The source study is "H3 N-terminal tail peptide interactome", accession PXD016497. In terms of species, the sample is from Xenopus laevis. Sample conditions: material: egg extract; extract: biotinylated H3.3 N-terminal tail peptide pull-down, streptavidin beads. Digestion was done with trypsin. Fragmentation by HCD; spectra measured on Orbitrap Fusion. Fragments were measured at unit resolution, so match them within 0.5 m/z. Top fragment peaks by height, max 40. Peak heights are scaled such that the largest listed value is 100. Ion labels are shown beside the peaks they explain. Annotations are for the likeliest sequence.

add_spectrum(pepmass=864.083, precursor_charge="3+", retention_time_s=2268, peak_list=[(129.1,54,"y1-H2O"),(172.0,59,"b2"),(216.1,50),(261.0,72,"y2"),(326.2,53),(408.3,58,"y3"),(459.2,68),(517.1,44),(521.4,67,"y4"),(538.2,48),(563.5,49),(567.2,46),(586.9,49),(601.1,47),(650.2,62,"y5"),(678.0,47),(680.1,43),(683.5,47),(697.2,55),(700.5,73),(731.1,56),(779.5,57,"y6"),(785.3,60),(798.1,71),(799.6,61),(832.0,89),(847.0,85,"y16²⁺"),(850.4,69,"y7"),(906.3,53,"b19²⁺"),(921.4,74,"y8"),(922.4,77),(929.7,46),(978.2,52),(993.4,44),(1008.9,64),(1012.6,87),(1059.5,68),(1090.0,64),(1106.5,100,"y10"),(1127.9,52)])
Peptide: GNLEKPASTEANGSQNAAAEELFNK (very likely)
Mods: none
Bonds covered: 10 of 24
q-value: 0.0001
Species: Xenopus laevis
Neutral mass: 2589.227 Da